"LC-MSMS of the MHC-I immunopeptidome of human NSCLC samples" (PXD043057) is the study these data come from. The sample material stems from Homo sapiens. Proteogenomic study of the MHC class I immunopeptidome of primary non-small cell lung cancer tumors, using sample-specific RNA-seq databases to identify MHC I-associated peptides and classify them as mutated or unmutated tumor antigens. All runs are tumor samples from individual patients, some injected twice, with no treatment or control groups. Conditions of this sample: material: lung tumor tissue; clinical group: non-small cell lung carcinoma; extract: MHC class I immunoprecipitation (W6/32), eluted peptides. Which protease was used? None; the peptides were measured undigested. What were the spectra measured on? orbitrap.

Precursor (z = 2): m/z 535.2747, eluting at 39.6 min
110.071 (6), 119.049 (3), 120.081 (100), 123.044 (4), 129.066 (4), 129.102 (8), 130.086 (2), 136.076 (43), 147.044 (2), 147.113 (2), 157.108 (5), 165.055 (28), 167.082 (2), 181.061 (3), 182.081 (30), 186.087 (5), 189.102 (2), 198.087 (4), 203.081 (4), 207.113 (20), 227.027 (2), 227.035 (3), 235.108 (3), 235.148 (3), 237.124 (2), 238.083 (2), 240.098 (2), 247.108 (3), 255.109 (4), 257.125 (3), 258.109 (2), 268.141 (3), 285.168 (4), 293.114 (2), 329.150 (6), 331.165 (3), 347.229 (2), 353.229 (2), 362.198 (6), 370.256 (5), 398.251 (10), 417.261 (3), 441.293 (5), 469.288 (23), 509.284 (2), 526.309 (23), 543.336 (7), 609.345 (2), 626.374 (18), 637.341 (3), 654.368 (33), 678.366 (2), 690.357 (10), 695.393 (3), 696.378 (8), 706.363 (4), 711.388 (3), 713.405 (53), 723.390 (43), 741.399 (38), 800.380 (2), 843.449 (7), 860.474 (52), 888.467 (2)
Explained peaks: 182.081 y1, 329.150 y2, 285.168 b2, 398.251 b3, 469.288 b4, 235.148 b4++, 526.309 b5, 654.368 b6, 741.399 b7, 888.467 b8, 268.141 b2-NH3, 509.284 b5-NH3, 637.341 b6-NH3, 723.390 b7-H2O, 362.198 b7-H2O++, 370.256 a3, 441.293 a4, 626.374 a6, 713.405 a7, 860.474 a8, 129.066 AG internal, 186.087 GQ internal, 207.113 SF-CO internal, 235.108 SF internal, 257.125 AGQ internal, 120.081 imm F, 136.076 imm Y
Leading candidate: RQLAGQSFY
Est. probability: 99%
Monoisotopic mass: 1068.5352 Da
Precursor error: -0.4 ppm
Explained intensity: 77%
Cleavages seen: 7 of 8
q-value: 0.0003